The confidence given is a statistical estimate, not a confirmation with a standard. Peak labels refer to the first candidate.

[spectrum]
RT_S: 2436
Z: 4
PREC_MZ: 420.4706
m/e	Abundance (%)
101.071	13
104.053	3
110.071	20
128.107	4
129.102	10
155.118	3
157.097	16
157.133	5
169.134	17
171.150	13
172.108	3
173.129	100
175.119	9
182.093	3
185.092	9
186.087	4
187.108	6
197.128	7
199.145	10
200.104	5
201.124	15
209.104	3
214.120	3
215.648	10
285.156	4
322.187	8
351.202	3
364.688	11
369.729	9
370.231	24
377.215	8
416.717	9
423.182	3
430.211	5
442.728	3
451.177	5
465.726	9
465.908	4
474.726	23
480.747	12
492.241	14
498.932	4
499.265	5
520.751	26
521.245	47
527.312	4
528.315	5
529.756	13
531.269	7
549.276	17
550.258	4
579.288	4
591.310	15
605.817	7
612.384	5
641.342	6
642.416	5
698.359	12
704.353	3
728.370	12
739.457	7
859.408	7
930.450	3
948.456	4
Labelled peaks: 101.071 is Q immonium; 110.071 is H immonium; 157.097 is a2; 175.119 is y1; 185.092 is b2; 215.648 is y3(2+); 285.156 is int VNA; 322.187 is int AIH; 416.717 is y7(2+); 465.908 is y12(3+); 480.747 is y8(2+); 498.932 is y13(3+); 499.265 is y13(3+) 13C; 549.276 is y9(2+); 605.817 is y10(2+); 641.342 is y11(2+); 698.359 is y12(2+)
Call: SPVNAIHQGSEEVRR
Match confidence: 99%
PTMs: none
Elemental formula: C69H115N25O24
Monoisotopic mass: 1677.8547 Da
Intensity explained: 25%
Bond coverage: 9 of 14
Stretches of unproven order: S1-P2, G9-E12, V13-R14
Apparently also in the isolation window: TVQAMHVDTTR [z=3] - 201.124 is b2; 377.215 is y3; 492.241 is y4; 591.310 is y5; 728.370 is y6; 859.408 is y7; 930.450 is y8

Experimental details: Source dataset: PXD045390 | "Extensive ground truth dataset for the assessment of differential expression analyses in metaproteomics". Enzymatic digestion was performed using trypsin. Acquired on Orbitrap Exploris 480 with HCD.